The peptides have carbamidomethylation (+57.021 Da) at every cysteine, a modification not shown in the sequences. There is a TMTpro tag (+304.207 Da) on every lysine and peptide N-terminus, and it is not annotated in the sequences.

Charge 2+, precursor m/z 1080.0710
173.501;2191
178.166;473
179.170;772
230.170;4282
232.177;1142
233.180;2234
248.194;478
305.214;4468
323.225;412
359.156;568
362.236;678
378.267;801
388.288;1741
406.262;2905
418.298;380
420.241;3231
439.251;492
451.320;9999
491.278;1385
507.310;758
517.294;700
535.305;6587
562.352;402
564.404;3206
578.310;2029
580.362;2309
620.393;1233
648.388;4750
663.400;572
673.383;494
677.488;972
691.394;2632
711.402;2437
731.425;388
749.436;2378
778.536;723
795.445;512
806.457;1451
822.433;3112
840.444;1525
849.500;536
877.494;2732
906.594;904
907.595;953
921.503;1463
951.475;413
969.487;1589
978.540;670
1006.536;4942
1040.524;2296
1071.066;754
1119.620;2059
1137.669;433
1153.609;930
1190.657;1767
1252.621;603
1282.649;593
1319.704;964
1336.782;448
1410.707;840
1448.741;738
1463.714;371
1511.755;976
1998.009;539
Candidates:
1) TEITGAEIAEEMEK (0.99)
Mass error: -2.3 ppm; Intensity explained: 65%; Bonds covered: 13 of 13; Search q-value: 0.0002; Protein match: Arf-GAP with SH3 domain, ANK repeat and PH domain-containing protein 1 (Asap1, Q1AAU6); Species: Rattus norvegicus
Fragment assignments: whole tag (305.214); int TGAE (359.156); a1 (378.267); b1 (406.262); y1 (451.320); a2 (507.310); b2-H2O (517.294); b2 (535.305); y2-H2O (562.352); y2 (580.362); a3 (620.393); b3 (648.388); y3 (711.402); b4-H2O (731.425); b4 (749.436); b5 (806.457); y4-H2O (822.433); y4 (840.444); a6 (849.500); b6 (877.494); y5-H2O (951.475); y5 (969.487); a7 (978.540); b7 (1006.536); y6 (1040.524); prec-H2O 2+ (1071.066); b8 (1119.620); y7 (1153.609); b9 (1190.657); y8 (1282.649); b10 (1319.704); y10 (1410.707); b11 (1448.741); y11 (1511.755)
Likely also present: DASLMVTNDGATILK/2 at m/z 1079.10, with b2 (491.278); y2 (564.404); b3 (578.310); y3 (677.488); b4 (691.394); y4 (778.536); y6 (906.594); b6 (921.503)

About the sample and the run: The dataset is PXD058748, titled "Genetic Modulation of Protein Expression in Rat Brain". Sampled organism(s): Rattus norvegicus. Sample details: material: whole brain. Enzyme used for proteolysis: trypsin. The instrument was Orbitrap Fusion, and the fragmentation method was HCD.